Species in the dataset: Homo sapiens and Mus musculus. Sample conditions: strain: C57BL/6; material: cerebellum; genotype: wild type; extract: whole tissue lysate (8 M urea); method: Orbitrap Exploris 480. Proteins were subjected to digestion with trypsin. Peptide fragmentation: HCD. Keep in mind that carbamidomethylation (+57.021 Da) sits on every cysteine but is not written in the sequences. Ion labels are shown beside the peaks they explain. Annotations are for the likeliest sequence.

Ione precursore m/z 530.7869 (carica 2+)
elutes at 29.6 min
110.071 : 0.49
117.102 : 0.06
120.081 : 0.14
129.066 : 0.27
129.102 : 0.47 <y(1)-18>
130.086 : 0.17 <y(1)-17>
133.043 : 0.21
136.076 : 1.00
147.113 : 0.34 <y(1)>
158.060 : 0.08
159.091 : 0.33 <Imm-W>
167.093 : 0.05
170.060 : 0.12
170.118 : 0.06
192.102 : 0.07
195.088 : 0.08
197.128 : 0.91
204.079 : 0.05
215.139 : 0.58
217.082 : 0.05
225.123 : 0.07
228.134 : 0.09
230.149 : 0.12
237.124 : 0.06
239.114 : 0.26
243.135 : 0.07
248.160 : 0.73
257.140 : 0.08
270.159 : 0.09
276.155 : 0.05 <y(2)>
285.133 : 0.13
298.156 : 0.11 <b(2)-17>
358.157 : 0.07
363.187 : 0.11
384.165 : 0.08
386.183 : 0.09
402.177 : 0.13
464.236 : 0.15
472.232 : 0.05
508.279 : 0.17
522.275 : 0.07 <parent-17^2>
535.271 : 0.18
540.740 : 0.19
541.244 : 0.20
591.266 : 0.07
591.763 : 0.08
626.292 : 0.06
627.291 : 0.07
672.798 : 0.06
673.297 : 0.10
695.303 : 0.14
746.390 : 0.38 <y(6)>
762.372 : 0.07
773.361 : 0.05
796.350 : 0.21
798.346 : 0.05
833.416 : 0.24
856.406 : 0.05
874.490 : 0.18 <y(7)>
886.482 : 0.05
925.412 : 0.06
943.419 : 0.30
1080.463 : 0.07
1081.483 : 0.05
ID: WKDIELEK (90%)
Modified residues: none; Formula: C49H77N11O15; Theoretical neutral mass: 1059.5601 Da; Matched intensity: 19%; Neutral mass: 1059.559 Da
Likely interfering peptide: EIYTHFTCATDTK (3+, m/z 529.58): 243.135 b(2); 248.160 y(2); 363.187 y(3); 464.236 y(4); 535.271 y(5); 695.303 y(6); 796.350 y(7); 943.419 y(8)